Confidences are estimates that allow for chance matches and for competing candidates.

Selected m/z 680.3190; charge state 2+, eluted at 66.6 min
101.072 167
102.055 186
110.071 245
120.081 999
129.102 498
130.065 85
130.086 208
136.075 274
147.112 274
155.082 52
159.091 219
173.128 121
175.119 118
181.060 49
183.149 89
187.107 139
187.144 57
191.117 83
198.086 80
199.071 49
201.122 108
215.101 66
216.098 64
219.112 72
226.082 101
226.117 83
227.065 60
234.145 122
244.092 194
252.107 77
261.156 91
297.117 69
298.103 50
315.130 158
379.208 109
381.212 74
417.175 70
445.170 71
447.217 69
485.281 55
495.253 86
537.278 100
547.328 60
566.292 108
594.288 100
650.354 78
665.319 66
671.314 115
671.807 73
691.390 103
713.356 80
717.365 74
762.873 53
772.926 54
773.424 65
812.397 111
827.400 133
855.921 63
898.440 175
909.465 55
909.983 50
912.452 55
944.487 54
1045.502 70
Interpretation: QDAFANFANFSK
Confidence: 99%
Theoretical neutral mass: 1358.6255 Da | Precursor mass error: -1.5 ppm | Matched intensity: 53% | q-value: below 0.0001 | From protein: Clathrin interactor 1 (CLINT1, Q14677) | Residues the ladder does not order: Q1-D2
Ion assignments: 120.081 (Imm-F), 129.102 (y(1)-H2O), 147.112 (y(1)), 130.086 (y(1)-NH3), 244.092 (b(2)), 898.440 (y(8)), 101.072 (a(1)), 315.130 (b(3)), 827.400 (y(7)), 234.145 (y(2)), 671.314 (precursor-H2O 2+), 566.292 (y(5)), 226.082 (b(2)-H2O), 495.253 (y(4)), 191.117 (int. AF-CO), 713.356 (y(6)), 381.212 (y(3)), 671.807 (precursor-NH3 2+), 219.112 (int. AF), 445.170 (b(4)-NH3), 1045.502 (y(9)), 297.117 (b(3)-H2O), 216.098 (a(2)), 227.065 (b(2)-NH3), 298.103 (b(3)-NH3)

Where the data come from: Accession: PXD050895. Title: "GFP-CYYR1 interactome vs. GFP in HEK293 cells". The biological source of the sample is Homo sapiens. The sample: strain: HEK293; material: cell lysate; extract: GFP-Trap affinity pull-down. The protease used was trypsin. Peptides were fragmented with HCD and the spectra were recorded on Q Exactive HF-X.